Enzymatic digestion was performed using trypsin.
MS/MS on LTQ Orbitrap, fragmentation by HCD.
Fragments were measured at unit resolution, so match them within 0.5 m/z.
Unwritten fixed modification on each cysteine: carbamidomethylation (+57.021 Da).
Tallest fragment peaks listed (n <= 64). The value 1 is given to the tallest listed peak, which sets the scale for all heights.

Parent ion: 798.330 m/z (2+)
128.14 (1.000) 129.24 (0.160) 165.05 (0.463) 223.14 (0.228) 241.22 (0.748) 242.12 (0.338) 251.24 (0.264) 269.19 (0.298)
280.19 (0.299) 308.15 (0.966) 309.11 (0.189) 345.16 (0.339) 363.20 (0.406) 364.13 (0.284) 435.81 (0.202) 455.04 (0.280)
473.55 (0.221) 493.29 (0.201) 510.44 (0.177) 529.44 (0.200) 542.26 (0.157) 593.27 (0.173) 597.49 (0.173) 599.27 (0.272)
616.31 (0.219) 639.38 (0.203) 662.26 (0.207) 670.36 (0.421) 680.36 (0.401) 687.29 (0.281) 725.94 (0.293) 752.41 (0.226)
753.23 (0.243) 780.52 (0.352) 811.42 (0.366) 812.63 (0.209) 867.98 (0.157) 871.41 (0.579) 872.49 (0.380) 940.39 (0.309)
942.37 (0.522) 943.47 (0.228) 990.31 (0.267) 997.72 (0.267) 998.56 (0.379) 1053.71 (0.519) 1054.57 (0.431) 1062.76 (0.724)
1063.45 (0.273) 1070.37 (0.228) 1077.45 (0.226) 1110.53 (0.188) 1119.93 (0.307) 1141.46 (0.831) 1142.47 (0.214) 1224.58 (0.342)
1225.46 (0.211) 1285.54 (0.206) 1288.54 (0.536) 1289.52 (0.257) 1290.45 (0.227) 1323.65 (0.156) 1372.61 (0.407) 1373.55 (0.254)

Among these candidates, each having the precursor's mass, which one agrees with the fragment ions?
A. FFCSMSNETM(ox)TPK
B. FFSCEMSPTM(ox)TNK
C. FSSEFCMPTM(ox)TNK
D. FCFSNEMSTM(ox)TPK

Best fit: D

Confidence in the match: 99%
Ion assignments: [(308.15, "b2"), (1141.46, "y10"), (1288.54, "y11"), (680.36, "y6"), (811.42, "y7"), (345.16, "y3"), (940.39, "y8"), (280.19, "a2"), (455.04, "b3"), (1289.52, "y11 iso1"), (1142.47, "y10 iso1"), (662.26, "y6-18"), (639.38, "b5-17"), (593.27, "y5"), (542.26, "b4")]